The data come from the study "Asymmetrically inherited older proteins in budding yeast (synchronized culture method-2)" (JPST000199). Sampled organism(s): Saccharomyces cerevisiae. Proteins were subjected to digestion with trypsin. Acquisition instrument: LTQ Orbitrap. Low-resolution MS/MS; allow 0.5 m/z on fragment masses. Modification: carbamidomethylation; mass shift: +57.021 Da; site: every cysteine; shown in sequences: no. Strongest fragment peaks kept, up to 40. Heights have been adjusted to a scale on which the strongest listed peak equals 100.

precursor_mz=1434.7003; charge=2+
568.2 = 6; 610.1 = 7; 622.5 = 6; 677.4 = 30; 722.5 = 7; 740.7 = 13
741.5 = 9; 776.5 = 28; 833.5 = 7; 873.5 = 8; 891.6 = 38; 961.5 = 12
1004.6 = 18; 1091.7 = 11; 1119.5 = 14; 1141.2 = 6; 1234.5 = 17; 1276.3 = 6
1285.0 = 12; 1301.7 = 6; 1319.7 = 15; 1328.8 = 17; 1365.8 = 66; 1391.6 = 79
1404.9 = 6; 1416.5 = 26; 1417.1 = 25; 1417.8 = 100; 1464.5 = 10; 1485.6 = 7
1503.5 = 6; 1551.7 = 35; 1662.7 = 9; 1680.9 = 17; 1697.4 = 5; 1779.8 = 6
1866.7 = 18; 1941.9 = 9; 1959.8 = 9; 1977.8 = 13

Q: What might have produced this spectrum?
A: VLSANTTAPFSVESVMDDIDVSSQLSR [high, 99%]

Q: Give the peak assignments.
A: 568.2 is b6-H2O+; 677.4 is y6+; 741.5 is b8-NH3+; 776.5 is y7+; 873.5 is y8-H2O+; 891.6 is y8+; 1004.6 is y9+; 1091.7 is y20++; 1119.5 is y10+; 1234.5 is y11+; 1276.3 is y24-H2O++; 1285.0 is y24++; 1319.7 is y25-H2O++; 1328.8 is y25++; 1365.8 is y12+; 1404.9 is b14+; 1464.5 is y13+; 1485.6 is b15-H2O+; 1503.5 is b15+; 1551.7 is y14+; 1662.7 is y15-H2O+; 1680.9 is y15+; 1779.8 is y16+; 1866.7 is y17+; 1959.8 is b19-H2O+; 1977.8 is b19+

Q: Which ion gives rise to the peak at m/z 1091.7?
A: Assignment for m/z 1091.7: y20++, i.e. the last 20 residues (APFSVESVMDDIDVSSQLSR), charge 2+.

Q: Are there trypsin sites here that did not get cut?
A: No site was missed.

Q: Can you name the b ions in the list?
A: b14, b15 and b19.

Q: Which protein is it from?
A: Heat shock protein homolog SSE2 (SSE2, P32590), residues 277 to 303.